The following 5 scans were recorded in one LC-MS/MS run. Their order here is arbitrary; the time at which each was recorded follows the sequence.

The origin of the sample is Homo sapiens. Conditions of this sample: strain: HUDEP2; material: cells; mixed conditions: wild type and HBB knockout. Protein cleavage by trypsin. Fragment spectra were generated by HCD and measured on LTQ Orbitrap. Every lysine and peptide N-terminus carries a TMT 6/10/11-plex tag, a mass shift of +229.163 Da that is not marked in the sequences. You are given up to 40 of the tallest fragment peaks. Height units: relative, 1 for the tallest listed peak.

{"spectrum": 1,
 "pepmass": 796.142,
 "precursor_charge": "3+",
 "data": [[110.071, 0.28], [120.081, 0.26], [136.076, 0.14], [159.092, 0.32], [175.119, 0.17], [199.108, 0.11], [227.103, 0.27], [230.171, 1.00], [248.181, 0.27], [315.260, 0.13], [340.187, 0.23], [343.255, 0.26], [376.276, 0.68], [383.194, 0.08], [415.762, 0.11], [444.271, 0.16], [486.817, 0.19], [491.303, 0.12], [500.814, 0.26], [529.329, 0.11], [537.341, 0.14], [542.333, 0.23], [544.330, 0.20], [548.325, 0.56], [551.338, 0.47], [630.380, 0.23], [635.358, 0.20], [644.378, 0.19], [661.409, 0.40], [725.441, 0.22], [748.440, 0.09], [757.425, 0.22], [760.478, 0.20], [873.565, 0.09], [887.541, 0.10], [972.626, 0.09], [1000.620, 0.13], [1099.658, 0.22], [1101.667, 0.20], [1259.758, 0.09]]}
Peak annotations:
159.092  W immonium
199.108  int PE-CO
227.103  int PE
230.171  whole tag
340.187  int PEL
376.276  y1
415.762  b3^2+
444.271  b4^2+
491.303  y2
500.814  b5^2+
542.333  b6-H2O^2+
548.325  y3
551.338  b6^2+
644.378  b7^2+
661.409  y4
757.425  b9^2+
760.478  y5
873.565  y6
887.541  b4
972.626  a5
1000.620  b5
1099.658  y8
1101.667  b6
Top hit: KNEGLTWPELVIGDK, probability 0.90
Elution time: 107.4 minutes

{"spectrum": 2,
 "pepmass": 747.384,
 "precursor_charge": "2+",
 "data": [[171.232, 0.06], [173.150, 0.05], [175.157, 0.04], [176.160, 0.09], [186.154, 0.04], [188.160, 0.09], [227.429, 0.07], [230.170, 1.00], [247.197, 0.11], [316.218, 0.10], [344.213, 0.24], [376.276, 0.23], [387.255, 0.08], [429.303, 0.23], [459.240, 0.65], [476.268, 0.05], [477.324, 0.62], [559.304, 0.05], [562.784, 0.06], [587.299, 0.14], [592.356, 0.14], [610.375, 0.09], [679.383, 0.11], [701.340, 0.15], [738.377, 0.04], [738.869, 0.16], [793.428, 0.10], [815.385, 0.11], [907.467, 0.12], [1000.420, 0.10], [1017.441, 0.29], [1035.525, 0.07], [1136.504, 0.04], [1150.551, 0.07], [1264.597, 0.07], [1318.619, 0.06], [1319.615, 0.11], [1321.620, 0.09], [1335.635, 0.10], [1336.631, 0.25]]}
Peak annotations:
230.170  whole tag
316.218  a1
344.213  b1
376.276  y1
459.240  b2
477.324  y2
559.304  a3
587.299  b3
592.356  y3
679.383  y4
701.340  b4
738.377  prec-H2O^2+
738.869  prec-NH3^2+
793.428  y5
815.385  b5
907.467  y6
1000.420  b7-NH3
1017.441  b7
1035.525  y7
1150.551  y8
Top hit: NDQNNSDTK, probability 0.99
Elution time: 20.0 minutes

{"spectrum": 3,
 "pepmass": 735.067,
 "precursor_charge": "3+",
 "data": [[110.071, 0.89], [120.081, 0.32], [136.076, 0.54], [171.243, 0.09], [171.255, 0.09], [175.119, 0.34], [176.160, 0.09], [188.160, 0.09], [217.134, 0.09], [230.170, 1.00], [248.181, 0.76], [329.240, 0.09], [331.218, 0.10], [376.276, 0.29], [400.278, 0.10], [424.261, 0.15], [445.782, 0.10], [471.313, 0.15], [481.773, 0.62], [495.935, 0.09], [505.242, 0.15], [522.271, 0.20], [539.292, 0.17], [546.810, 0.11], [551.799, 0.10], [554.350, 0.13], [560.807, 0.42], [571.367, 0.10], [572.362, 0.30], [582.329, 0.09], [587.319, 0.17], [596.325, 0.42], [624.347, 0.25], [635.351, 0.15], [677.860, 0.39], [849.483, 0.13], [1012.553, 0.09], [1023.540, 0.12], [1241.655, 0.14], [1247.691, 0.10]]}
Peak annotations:
136.076  Y immonium
175.119  y1
230.170  whole tag
424.261  b3^2+
481.773  b4^2+
505.242  y4-NH3
522.271  y4
551.799  b6-H2O^2+
560.807  b6^2+
587.319  b7-H2O^2+
596.325  b7^2+
635.351  y5
677.860  b8^2+
849.483  y7
1012.553  y8
1241.655  y11
Top hit: KMEDASAYLTLPSYR, probability 0.99
Elution time: 88.7 minutes

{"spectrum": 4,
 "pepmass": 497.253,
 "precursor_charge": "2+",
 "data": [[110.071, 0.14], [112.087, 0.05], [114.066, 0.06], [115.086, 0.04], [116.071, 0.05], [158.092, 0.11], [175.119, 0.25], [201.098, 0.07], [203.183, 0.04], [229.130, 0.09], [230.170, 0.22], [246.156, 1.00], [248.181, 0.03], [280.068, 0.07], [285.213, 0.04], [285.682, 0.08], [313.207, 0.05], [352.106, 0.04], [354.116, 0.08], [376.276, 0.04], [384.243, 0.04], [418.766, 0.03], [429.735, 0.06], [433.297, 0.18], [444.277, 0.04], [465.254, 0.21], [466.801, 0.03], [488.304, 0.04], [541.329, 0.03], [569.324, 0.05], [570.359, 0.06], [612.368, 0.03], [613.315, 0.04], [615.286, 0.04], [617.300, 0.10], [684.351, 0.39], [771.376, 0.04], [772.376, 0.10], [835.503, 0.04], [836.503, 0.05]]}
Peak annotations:
112.087  R-NH3 immonium
158.092  y1-NH3
175.119  y1
229.130  y2-NH3
230.170  whole tag
246.156  y2
384.243  b2-CH4SO
465.254  prec-CH4SO^2+
569.324  b4-CH4SO
617.300  y6
684.351  b5-CH4SO
Top hit: M(+15.99)ANADAR, probability 0.95
Elution time: 13.6 minutes

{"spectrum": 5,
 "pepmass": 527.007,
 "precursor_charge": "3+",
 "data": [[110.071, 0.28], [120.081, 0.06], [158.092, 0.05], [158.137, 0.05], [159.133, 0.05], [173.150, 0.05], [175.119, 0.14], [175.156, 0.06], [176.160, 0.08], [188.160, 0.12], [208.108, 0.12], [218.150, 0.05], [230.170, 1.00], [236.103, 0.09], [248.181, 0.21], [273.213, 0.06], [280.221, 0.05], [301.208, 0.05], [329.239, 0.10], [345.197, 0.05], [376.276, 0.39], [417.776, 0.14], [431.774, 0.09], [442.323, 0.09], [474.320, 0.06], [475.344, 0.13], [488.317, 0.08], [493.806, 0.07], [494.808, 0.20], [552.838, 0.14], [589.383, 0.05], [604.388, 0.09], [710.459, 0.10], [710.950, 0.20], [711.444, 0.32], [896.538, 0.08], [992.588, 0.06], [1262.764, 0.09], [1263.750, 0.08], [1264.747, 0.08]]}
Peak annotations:
230.170  whole tag
376.276  y1
431.774  b4^2+
475.344  y2
488.317  b5^2+
552.838  b6^2+
604.388  y3
992.588  y7
Top hit: KSSTLEVK, probability 0.99
Elution time: 51.9 minutes